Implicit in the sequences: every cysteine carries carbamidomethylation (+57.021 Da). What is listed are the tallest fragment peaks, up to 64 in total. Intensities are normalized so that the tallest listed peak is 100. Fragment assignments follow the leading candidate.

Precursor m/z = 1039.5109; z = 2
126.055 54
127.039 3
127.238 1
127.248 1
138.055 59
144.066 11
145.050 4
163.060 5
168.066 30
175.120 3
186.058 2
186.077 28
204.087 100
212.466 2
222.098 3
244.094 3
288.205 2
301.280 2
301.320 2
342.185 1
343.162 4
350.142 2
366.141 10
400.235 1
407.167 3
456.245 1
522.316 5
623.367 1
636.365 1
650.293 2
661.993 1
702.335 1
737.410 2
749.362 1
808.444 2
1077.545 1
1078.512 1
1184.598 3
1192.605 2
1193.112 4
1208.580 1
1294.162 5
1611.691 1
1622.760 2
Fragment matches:
175.120	y1
650.293	y5
749.362	y6
1077.545	y9
1208.580	y10
1622.760	y14
244.094	b2
343.162	b3
456.245	b4
Peptide call: NEVISAQQMSQIVSCEVR (90%)
Formula: C84H144N26O31S2
Calculated mass: 2076.9932 Da
Share of listed intensity explained: 5%
Backbone bonds with an ion: 8 of 17
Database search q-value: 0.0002
From protein: Cysteine-rich secretory protein LCCL domain-containing 1 (CRISPLD1, Q9H336)
Position in protein: 281-298
Species: Homo sapiens

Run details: The biological material was derived from Homo sapiens. Sample details: material: articular cartilage; clinical group: normal (Collins grade 0-1); treatment: no treatment; time: 21 days culture; medium: low-glucose phenol red-free DMEM. Protease: trypsin. Fragmentation: HCD; instrument: Q Exactive HF-X.